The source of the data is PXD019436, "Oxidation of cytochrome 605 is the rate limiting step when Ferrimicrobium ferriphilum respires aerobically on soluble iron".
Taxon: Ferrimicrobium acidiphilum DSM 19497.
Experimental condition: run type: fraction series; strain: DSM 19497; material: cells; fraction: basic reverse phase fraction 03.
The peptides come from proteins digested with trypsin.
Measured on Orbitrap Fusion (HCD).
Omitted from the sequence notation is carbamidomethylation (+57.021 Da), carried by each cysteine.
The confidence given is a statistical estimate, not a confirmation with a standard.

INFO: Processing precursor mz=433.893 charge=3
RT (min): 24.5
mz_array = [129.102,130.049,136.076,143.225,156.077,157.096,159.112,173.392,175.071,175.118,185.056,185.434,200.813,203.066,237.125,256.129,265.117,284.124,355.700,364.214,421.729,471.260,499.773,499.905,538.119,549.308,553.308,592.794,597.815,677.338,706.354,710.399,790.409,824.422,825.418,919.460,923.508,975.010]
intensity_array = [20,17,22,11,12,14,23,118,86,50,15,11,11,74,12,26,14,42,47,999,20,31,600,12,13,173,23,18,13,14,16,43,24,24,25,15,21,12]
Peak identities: {"y1": 175.118, "y6++": 364.214, "y7++": 421.729, "y8++": 471.260, "y9++": 499.773, "y10++": 549.308, "b2": 203.066, "y6-NH3": 710.399, "y6-NH3++": 355.700, "y7-NH3": 825.418, "y8-H2O": 923.508, "b2-H2O": 185.056, "b3-H2O": 284.124, "a2": 175.071, "internal VG-CO": 129.102, "internal VG": 157.096, "internal PGRIQ(deam)": 553.308}
What it could be:
1. DSVGVDPGRIQ(deam)R (confidence 95%)
Modified residues: deamidation on Q11 | Elemental formula: C53H90N18O20 | Calculated monoisotopic mass: 1298.6579 Da | Matched intensity: 84% | Bond coverage: 6 of 11 | Source protein: Alanine--tRNA ligase (alaS, A0A0D8FXD1) | Residues: 140-151 | Protein's organism: Ferrimicrobium acidiphilum | Neutral mass: 1298.657 Da | Order not fixed by the main ion series: D1-S2, P7-Q11